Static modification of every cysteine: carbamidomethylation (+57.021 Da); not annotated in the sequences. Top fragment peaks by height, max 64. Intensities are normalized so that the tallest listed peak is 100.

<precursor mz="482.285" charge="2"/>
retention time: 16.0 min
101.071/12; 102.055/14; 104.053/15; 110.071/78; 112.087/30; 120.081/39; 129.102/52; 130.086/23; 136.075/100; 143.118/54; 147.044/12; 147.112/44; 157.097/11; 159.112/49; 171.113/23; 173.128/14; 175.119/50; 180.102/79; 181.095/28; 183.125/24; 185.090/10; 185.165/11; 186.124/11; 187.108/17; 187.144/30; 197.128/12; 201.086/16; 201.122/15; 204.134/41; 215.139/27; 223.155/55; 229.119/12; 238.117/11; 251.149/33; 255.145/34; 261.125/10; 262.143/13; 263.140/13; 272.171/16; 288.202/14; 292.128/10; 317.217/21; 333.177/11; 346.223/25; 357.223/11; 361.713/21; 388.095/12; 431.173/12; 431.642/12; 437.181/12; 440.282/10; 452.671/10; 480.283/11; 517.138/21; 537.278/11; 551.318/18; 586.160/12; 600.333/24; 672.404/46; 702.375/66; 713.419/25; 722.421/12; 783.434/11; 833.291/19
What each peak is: 110.07 -> immonium H, 129.10 -> y1-H2O, 130.09 -> y1-NH3, 147.11 -> y1, 223.16 -> a2, 251.15 -> b2, 262.14 -> y2, 333.18 -> y3, 346.22 -> b3-H2O, 600.33 -> y6, 713.42 -> y7
Ranking:
1. HILPAVADK (prob. 99%)
PTMs: none
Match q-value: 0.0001
Order not shown by the fragments: H1-I2, P4-V6

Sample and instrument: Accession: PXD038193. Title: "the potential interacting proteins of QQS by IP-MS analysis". The sample was prepared from Arabidopsis thaliana. Proteins were cut into peptides with trypsin. These are HCD spectra acquired on LTQ.